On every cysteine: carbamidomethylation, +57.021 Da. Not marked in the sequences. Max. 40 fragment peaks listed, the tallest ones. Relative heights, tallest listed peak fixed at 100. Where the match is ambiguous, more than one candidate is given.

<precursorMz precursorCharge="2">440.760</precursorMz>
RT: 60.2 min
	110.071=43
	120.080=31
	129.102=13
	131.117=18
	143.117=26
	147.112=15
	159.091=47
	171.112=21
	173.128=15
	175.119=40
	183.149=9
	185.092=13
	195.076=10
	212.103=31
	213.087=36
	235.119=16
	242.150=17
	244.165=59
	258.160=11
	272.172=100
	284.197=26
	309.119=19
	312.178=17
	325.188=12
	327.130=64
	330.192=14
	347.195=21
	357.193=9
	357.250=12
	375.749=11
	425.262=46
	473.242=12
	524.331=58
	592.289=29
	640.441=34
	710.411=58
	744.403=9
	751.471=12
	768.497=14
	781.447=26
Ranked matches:
1. VAWVLHR, very high
PTMs: none; Elemental formula: C42H65N13O8; Calculated monoisotopic mass: 879.5079 Da; Backbone bonds with an ion: 6 of 6; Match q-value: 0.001; Protein: Cyclic nucleotide-gated channel beta-1 (CNGB1, Q14028); Residues: 256-262; Observed mass: 879.505 Da
Assignments:
110.071 imm H
143.117 a2+
159.091 imm W
171.112 b2+
175.119 y1+
312.178 y2+
347.195 y5-NH3++
357.193 b3+
425.262 y3+
524.331 y4+
710.411 y5+
781.447 y6+

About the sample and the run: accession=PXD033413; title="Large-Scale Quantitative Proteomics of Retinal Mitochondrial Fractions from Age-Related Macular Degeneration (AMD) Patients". The sample is from Homo sapiens. Sample details: material: retinal pigment epithelium, organelle-enriched fraction; clinical group: early AMD (Minnesota Grading System stage 2). The digesting enzyme was trypsin. Measurements were performed with Orbitrap Fusion Lumos as the instrument.